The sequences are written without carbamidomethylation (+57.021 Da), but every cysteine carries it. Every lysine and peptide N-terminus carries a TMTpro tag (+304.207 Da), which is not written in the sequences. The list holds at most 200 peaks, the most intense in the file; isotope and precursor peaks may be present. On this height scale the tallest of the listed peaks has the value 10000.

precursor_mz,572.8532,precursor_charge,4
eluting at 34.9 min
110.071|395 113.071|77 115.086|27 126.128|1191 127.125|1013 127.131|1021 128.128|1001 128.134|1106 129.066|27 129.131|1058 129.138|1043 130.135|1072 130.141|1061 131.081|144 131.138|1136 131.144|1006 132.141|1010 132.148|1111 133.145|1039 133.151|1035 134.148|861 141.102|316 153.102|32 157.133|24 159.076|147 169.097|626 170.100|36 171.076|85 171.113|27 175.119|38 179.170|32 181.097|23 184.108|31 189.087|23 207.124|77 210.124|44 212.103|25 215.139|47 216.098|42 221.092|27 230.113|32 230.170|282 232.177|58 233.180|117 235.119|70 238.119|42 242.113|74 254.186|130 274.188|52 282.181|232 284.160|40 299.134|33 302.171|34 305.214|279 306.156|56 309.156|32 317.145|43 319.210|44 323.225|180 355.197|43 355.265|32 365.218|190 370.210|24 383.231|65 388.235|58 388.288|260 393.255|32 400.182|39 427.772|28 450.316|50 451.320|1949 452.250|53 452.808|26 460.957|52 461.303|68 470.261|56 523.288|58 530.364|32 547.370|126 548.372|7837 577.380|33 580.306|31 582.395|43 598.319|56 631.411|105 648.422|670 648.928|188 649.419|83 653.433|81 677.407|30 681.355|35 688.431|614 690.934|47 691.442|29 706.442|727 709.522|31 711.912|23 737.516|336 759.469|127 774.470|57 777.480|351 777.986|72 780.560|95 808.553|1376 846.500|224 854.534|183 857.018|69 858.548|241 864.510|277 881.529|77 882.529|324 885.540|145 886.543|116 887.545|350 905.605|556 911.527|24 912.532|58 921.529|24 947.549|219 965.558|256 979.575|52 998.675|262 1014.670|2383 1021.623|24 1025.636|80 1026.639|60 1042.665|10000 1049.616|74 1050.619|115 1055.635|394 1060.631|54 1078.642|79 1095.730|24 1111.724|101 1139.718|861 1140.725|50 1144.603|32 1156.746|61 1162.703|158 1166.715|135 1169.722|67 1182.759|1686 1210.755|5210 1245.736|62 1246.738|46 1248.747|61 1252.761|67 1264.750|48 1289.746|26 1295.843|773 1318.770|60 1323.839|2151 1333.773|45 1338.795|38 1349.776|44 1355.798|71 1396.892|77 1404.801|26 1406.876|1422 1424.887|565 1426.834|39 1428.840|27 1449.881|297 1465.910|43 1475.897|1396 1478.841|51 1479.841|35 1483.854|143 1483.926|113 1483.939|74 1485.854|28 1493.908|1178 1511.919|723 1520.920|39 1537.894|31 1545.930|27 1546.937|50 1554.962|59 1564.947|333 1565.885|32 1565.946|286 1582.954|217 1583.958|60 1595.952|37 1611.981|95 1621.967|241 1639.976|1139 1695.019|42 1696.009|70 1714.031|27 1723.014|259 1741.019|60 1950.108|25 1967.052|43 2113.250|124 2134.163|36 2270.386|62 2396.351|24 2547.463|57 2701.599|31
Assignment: KAPHPAITSAGTPK
Posterior probability: 99%
PTMs: only the fixed ones
Calculated monoisotopic mass: 2287.3834 Da
Error: +0.1 ppm
Matched intensity: 86%
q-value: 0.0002
Source protein: Cyclin-dependent kinase 5 activator 1 (Cdk5r1, P61810)
Order not shown by the fragments: none
Fragment assignments:
1042.665  b4
548.372  y2
1210.755  b6
1014.670  a4
1323.839  b7
451.320  y1
1182.759  a6
1406.876  b8-H2O
808.553  b2
126.128  tag reporter
1493.908  b9-H2O
1639.976  b11
131.138  tag reporter
132.148  tag reporter
128.134  tag reporter
130.135  tag reporter
130.141  tag reporter
129.131  tag reporter
129.138  tag reporter
133.145  tag reporter
133.151  tag reporter
127.131  tag reporter
127.125  tag reporter
132.141  tag reporter
131.144  tag reporter
128.128  tag reporter
134.148  tag reporter
1139.718  b5
1295.843  a7
706.442  y4
1511.919  b9
169.097  int. AP
688.431  y4-H2O
1424.887  b8
905.605  b3
110.071  Imm-H
777.480  y5
737.516  b1
1564.947  b10-H2O
141.102  int. AP-CO
1565.946  b10-H2O iso1
305.214  whole tag
864.510  y6
1723.014  b12-H2O
965.558  y7
1621.967  b11-H2O
282.181  int. PAI
846.500  y6-H2O
947.549  y7-H2O
1582.954  b10
159.076  int. SA
131.081  int. SA-CO
759.469  y5-H2O
1483.926  a9
631.411  y3-H2O
1111.724  a5
780.560  a2
1611.981  a11
171.076  int. TS-H2O
1025.636  b4-NH3
1078.642  y8
207.124  int. PH-CO
1396.892  a8
235.119  int. PH
383.231  int. PAIT
1026.639  b4-NH3 iso1
1583.958  b10 iso1
1741.019  b12
1554.962  a10
470.261  int. PAITS
306.156  int. APH
1060.631  y8-H2O
1140.725  b5 iso1
215.139  int. IT
317.145  int. TSAG
216.098  int. SAG
284.160  int. ITS-H2O
170.100  int. AP iso1
302.171  int. ITS
530.364  y2-H2O
230.113  int. AGT
709.522  a1
129.066  int. AG
212.103  int. AGT-H2O
189.087  int. TS

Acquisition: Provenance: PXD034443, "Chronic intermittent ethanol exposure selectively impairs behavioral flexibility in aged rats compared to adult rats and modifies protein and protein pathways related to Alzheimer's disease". Sampled organism(s): Rattus norvegicus. Enzyme used for proteolysis: trypsin. MS used: Q Exactive HF.